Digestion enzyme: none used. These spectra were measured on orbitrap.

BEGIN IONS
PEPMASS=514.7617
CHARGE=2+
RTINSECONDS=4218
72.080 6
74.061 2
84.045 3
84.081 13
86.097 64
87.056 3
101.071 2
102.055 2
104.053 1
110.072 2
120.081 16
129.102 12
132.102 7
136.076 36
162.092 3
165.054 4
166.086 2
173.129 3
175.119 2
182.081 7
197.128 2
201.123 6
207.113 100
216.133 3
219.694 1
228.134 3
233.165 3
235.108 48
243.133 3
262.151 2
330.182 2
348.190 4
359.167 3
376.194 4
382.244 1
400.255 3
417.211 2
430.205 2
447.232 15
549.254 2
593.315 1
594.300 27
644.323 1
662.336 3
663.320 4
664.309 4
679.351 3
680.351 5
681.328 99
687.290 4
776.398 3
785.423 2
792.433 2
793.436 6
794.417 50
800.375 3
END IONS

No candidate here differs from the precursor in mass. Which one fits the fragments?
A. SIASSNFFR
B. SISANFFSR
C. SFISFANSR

C
How many b and y ions does each candidate match? 2 for A, 3 for B and 9 for C.

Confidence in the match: 99%
Fragment annotation: 175.119 y(1) | 262.151 y(2) | 376.194 y(3) | 447.232 y(4) | 594.300 y(5) | 681.328 y(6) | 794.417 y(7) | 235.108 b(2) | 348.190 b(3) | 359.167 y(3)-NH3 | 430.205 y(4)-NH3 | 663.320 y(6)-H2O | 664.309 y(6)-NH3 | 776.398 y(7)-H2O | 330.182 b(3)-H2O | 417.211 b(4)-H2O | 207.113 a(2) | 173.129 internal IS-CO | 201.123 internal IS | 86.097 immonium L/I | 87.056 immonium N | 120.081 immonium F